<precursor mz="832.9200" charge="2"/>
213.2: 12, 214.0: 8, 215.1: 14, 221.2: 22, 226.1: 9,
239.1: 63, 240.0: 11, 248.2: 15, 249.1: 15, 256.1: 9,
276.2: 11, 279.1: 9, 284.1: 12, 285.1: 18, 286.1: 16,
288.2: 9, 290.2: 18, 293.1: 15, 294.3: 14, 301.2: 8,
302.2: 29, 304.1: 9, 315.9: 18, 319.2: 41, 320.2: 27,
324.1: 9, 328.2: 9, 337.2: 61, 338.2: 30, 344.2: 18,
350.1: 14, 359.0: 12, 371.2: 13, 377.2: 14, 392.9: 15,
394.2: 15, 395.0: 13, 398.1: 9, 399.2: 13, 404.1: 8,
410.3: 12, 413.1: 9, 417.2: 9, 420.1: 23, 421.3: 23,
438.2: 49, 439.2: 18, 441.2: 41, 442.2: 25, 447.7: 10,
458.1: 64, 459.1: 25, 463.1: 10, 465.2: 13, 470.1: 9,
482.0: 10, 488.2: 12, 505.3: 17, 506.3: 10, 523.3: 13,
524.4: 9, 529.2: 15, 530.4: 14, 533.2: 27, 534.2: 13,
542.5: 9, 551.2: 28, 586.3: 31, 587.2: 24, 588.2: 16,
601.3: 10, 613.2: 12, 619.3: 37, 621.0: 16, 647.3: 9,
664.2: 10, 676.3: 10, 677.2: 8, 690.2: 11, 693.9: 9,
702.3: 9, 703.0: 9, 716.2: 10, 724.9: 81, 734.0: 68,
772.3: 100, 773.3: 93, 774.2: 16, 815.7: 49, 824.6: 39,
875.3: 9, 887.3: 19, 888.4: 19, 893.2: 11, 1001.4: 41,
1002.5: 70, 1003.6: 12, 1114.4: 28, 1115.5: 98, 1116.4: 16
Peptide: AQHTLLNDWGAPWR 99%
Modifications: none
Elemental formula: C76H109N23O20
Mass error: +2.1 ppm
Explained intensity: 29%
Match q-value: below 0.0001
Neutral mass: 1663.825 Da
Residues whose order the peaks leave open: A1-H3, P12-R14
Labelled peaks: 319.2: b3-18 | 337.2: b3 | 420.1: b4-18 | 438.2: b4 | 439.2: b4 isotope | 441.2: y3-17 | 458.1: y3 | 459.1: y3 isotope | 529.2: y4 | 533.2: b5-18 | 551.2: b5 | 586.3: y5 | 647.3: b6-17 | 664.2: b6 | 772.3: y6 | 887.3: y7 | 1001.4: y8 | 1114.4: y9

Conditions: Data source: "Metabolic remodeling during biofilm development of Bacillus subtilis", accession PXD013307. Species sampled: Bacillus subtilis subsp. subtilis NCIB 3610 = ATCC 6051 = DSM 10. Conditions of this sample: strain: NCIB 3610; material: pellicle biofilm cells; time: 28 h. Peptides were produced with trypsin as the protease. Acquired with HCD fragmentation. Expect fragment mass errors of up to 0.5 m/z.